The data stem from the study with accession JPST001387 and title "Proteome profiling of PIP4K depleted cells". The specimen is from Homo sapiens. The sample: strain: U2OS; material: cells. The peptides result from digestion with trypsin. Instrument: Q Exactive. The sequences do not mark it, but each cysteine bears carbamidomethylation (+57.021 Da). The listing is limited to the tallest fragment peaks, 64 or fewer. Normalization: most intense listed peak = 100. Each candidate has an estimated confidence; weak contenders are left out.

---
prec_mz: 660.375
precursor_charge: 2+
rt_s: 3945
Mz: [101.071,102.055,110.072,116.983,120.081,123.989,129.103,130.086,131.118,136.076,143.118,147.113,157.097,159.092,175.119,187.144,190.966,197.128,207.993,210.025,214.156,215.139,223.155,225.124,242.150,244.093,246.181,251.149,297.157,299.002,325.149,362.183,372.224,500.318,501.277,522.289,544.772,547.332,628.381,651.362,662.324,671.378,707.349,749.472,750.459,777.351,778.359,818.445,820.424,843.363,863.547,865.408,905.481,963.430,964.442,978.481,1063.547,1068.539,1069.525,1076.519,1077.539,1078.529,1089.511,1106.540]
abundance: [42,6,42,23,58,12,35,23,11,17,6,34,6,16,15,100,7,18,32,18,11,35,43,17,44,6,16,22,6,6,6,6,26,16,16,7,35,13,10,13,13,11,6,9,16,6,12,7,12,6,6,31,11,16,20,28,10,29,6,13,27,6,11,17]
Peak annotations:
101.071 Imm-Q
110.072 Imm-H
129.103 y1-H2O
147.113 y1
372.224 y4
130.086 y1-NH3
750.459 y7
500.318 y5
651.362 prec-H2O²⁺
820.424 b8
707.349 b7
863.547 y8
Candidate: GGVDQIHIKPGAK - highly likely
PTMs: none; Elemental formula: C58H98N18O17; Calculated monoisotopic mass: 1318.7357 Da; Matched intensity: 23%; Bond coverage: 6 of 12; Protein match: rRNA 2'-O-methyltransferase fibrillarin (FBL, P22087); Protein positions: 150-162; Taxon: Homo sapiens; Termini: one end was not made by the enzyme; Residues whose order the peaks leave open: G1-Q5, P10-A12